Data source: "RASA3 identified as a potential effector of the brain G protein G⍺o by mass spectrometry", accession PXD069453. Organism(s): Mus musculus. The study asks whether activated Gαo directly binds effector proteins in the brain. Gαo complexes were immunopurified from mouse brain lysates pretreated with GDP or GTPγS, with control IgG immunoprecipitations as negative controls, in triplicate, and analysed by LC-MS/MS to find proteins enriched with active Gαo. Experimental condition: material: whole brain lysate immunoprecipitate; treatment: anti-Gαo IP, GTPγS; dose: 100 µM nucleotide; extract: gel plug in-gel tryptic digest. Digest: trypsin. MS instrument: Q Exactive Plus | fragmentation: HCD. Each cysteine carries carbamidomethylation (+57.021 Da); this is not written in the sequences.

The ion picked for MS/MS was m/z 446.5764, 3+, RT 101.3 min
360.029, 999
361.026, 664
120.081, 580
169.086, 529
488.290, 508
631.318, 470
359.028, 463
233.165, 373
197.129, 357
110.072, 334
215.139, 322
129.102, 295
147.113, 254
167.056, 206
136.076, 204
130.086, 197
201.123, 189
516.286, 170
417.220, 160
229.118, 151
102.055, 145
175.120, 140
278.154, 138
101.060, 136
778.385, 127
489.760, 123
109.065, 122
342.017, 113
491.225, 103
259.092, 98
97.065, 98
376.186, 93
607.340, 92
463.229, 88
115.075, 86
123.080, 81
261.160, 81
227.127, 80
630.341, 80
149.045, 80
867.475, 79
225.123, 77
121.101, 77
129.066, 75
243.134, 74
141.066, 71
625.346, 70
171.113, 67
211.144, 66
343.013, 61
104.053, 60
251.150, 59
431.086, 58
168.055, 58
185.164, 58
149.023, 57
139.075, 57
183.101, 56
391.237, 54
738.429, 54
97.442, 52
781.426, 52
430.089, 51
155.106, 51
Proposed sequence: ELVEELHPLMK
Reliability: near certain
Also possible: none
Modifications: none | Monoisotopic mass: 1336.7061 Da | Error: +1.0 ppm | Explained intensity: 25% | Cleavages seen: 8 of 10 | From protein: Protein furry homolog (Fry, E9Q8I9) | Stretches of unproven order: E1-L2, V3-E4
Fragment annotation: {"147.113": "y1", "278.154": "y2", "391.237": "y3", "488.290": "y4", "625.346": "y5", "738.429": "y6", "867.475": "y7", "243.134": "b2", "129.102": "y1-H2O", "130.086": "y1-NH3", "489.760": "y8-H2O^2", "225.123": "b2-H2O", "102.055": "a1", "215.139": "a2", "104.053": "imm(M)", "110.072": "imm(H)"}